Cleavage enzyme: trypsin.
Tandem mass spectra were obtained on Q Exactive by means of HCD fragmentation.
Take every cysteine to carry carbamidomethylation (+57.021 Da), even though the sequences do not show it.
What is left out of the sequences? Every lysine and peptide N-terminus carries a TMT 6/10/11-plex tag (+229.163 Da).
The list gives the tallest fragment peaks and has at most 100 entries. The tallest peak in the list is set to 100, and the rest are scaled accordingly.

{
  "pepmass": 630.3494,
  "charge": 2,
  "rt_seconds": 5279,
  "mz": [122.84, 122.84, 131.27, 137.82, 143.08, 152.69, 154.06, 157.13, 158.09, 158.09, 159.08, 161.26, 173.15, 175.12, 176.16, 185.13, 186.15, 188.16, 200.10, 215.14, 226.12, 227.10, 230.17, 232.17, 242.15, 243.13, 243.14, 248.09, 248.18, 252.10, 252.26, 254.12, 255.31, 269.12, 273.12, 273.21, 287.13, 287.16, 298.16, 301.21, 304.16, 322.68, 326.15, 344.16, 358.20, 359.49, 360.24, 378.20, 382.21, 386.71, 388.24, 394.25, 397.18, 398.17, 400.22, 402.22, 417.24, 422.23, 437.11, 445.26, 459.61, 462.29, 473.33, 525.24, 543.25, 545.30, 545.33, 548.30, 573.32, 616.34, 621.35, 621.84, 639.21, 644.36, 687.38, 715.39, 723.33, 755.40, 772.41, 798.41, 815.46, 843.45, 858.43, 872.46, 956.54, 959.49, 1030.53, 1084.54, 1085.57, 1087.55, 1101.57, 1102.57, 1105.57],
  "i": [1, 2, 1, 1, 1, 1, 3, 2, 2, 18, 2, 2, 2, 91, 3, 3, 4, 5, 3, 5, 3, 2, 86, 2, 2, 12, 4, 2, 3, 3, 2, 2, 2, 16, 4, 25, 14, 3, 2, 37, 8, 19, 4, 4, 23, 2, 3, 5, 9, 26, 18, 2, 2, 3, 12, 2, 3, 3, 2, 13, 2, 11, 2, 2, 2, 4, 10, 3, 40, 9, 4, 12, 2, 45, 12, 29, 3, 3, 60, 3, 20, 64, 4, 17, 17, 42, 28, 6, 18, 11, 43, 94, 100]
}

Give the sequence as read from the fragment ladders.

A neutral mass of 1258.684 Da follows from the precursor at m/z 630.3494 with charge 2+.

y series, reading in from the C-terminus, initial value water plus a proton (19.018):
y1 175.12: +156.10 = R
y2 304.16: +129.04 = E
y3 417.24: +113.08 = L/I
y(n) 616.34: +199.10 = a gap (could be A + Q, in either order)
y(n) 687.38: +71.04 = A
y(n) 872.46: +185.08 = a gap (could be A + N, or G + Q, in either order)
y(n) 959.49: +87.03 = S
Gap from the last y ion to MH+: 300.20 = A with the terminal +229.16

b ladder, starting at 1.007 for a proton, read from the N-terminus:
b1 301.21: +300.20 = A with the terminal +229.16
b2 388.24: +87.03 = S
b3 445.26: +57.02 = G
b4 573.32: +128.06 = Q
b5 644.36: +71.04 = A
b6 715.39: +71.03 = A
b7 772.41: +57.02 = G
b8 843.45: +71.04 = A
b9 956.54: +113.09 = L/I
b10 1085.57: +129.03 = E
Gap from the last b ion to MH+ - H2O: 156.11 = R

Peptide matched to the spectrum: ASGQAAGALER, computed mass 1258.683 Da. These steps cannot tell L from I.

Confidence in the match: near certain
Peak assignments: y1 at 175.12; y2 at 304.16; y3 at 417.24; y6 at 616.34; y7 at 687.38; y9 at 872.46; y10 at 959.49; b1 at 301.21; b2 at 388.24; b3 at 445.26; b4 at 573.32; b5 at 644.36; b6 at 715.39; b7 at 772.41; b8 at 843.45; b9 at 956.54; b10 at 1085.57; y1-NH3 at 158.09; y2-NH3 at 287.13; y3-NH3 at 400.22; y8-NH3 at 798.41; a1 at 273.21; a2 at 360.24; a4 at 545.33; a8 at 815.46; p-H2O²⁺ at 621.35; p-NH3²⁺ at 621.84; internal AA at 143.08; internal AL-CO at 157.13; internal AL at 185.13; internal QA at 200.10; internal LE-CO at 215.14; internal GAL at 242.15; internal LE at 243.13; internal SGQ at 273.12; internal SGQA at 344.16; tag ion at 230.17